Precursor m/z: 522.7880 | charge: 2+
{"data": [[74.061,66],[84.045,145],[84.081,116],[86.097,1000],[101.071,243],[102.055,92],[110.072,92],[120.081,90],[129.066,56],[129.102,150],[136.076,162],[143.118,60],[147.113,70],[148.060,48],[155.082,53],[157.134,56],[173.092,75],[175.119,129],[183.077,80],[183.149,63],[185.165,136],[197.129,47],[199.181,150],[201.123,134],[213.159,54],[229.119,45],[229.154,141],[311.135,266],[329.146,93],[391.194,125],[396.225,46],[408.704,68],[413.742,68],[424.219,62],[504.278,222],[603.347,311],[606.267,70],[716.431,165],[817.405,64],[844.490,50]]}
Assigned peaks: 84.05 [E-H2O immonium], 86.10 [L/I immonium], 101.07 [Q immonium], 102.06 [a1], 173.09 [a2], 175.12 [y1], 183.08 [b2-H2O], 185.17 [int(IV-CO)], 201.12 [int(LS)], 213.16 [int(IV)], 311.14 [b3-H2O], 329.15 [b3], 391.19 [y3], 413.74 [y7-H2O++], 424.22 [b4-H2O], 504.28 [y4], 603.35 [y5], 716.43 [y6], 844.49 [y7]
Candidates:
- EAQIVLSER [0.99]
Mods: none
Molecular formula: C44H77N13O16
Monoisotopic mass: 1043.5611 Da
Error: +0.3 ppm
Explained intensity: 67%
Protein match: Outer-arm dynein gamma (GL50803_0016804A, A0A644F2W2)
Residues: 149-157
Organism: Giardia intestinalis
Observed mass: 1043.561 Da
Residues whose order the peaks leave open: E1-A2, S7-E8

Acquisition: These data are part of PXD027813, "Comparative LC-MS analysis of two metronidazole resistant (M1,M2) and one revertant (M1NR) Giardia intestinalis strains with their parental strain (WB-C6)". Material from Giardia lamblia ATCC 50803 was analysed. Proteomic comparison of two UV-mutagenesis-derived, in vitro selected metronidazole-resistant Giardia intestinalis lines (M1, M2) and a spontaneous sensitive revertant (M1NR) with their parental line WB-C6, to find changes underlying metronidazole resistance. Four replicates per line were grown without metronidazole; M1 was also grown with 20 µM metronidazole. The sample: material: trophozoite cells; medium: TYI-S-33; strain: WB-C6; genotype: parental, metronidazole sensitive. Digestion was done with trypsin. Instrument and fragmentation method: Q Exactive Plus, HCD.